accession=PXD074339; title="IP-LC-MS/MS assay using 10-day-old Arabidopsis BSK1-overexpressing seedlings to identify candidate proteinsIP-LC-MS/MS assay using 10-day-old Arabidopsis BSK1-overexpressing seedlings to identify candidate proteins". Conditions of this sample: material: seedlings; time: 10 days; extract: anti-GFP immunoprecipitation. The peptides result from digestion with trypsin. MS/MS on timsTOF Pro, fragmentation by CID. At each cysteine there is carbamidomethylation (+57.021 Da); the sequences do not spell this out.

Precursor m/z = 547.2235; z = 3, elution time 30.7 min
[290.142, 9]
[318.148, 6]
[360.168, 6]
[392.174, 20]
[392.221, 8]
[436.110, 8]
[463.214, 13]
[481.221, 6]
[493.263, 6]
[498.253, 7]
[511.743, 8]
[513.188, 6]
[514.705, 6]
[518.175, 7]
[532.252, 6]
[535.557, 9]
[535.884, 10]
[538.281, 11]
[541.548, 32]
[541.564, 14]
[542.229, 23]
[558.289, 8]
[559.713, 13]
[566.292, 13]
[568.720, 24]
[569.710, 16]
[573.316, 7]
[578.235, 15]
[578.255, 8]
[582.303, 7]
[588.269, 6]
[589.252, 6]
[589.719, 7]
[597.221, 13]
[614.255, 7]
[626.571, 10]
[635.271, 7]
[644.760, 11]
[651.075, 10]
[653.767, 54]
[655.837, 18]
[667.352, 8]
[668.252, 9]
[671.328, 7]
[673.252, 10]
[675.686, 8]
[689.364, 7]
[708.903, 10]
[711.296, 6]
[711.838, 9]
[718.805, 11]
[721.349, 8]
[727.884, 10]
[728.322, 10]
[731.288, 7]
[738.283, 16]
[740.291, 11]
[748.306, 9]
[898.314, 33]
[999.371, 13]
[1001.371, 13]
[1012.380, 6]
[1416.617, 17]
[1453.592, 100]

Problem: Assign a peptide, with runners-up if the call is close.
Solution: WFLGHTCCDACGR
Chance of being right: 0.99
Not ruled out: none found

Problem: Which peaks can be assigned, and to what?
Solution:
ion	m/z
y12	1453.592
y11^2	653.767
y7	898.314
prec-NH3^3	541.548
y3	392.174
y6	738.283
y5	578.235
y4	463.214
y10^2	597.221
y9-H2O^2	559.713
y11-H2O^2	644.760

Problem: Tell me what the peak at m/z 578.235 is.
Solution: The identity of the m/z 578.235 peak is y5: the last 5 residues (DACGR), charge 1+.